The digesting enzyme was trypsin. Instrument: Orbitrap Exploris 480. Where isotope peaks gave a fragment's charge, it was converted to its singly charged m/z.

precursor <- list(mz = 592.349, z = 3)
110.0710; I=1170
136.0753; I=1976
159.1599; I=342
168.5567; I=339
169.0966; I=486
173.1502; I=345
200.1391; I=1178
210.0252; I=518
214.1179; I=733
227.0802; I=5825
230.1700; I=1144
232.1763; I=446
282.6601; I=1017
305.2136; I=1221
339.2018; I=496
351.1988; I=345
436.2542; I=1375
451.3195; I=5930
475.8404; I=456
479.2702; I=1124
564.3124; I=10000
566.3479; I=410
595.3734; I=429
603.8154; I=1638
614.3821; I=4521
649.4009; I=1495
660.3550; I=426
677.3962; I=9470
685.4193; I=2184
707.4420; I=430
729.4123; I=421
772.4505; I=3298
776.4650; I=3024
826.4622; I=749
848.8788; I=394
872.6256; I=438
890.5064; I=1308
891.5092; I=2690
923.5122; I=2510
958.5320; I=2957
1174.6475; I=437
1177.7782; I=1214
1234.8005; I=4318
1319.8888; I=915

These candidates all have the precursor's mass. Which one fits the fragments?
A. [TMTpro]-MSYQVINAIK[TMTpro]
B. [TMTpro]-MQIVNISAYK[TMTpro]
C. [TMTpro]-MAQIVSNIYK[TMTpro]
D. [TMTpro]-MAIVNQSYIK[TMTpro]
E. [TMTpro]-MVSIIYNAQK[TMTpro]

B. Matched b and y ions stand at 2 for A, 9 for B, 3 for C, 2 for D and 2 for E.

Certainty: high
What each peak is:
136.0753: immonium Y
214.1179: internal-VN
305.2136: tag ion
436.2542: b1
451.3195: y1
564.3124: b2
614.3821: y2
649.4009: a3
677.3962: b3
685.4193: y3
772.4505: y4
776.4650: b4
890.5064: b5